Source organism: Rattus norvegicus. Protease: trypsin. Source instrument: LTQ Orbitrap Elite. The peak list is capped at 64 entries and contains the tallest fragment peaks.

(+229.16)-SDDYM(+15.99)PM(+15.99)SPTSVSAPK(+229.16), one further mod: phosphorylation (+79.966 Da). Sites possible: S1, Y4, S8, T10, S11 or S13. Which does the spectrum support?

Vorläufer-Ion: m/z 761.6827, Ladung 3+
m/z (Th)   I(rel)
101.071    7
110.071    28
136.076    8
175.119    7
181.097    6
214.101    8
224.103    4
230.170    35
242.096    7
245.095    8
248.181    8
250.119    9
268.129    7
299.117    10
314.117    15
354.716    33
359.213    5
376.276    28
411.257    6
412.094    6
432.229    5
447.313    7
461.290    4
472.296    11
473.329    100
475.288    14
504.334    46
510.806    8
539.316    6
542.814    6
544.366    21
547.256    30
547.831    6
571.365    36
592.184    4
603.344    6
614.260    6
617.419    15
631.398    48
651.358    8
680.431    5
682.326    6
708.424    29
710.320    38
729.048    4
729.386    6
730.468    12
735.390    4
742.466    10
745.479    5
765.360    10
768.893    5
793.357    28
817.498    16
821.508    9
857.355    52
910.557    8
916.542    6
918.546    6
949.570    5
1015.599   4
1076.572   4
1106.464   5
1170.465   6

y7 at 918.546 and y8 at 1015.599 can be explained by S8 but not by T10. y6 at 817.498, y7 at 918.546 and y8 at 1015.599 will fit S8 but will not fit S11. There is a fit between b4 at 710.320 and b5 at 857.355 and S8, and none between b4 at 710.320 and b5 at 857.355 and Y4. Site assignment: S8 ((+229.16)-SDDYM(+15.99)PM(+15.99)S(+79.97)PTSVSAPK(+229.16)).

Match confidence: secure
What each peak is: y2 at 473.329, b5 at 857.355, y4 at 631.398, b4 at 710.320, intact tag at 230.170, b3 at 547.256, b5-CH4SO at 793.357, y1 at 376.276, y3 at 544.366, y6 at 817.498, y5 at 730.468, int(M(+15.99)P) at 245.095, Y immonium at 136.076, a4 at 682.326, int(PM(+15.99)S(+79.97)) at 412.094, y9-H3PO4++ at 542.814, y7 at 918.546, b8-H3PO4 at 1170.465, b2 at 432.229, y8 at 1015.599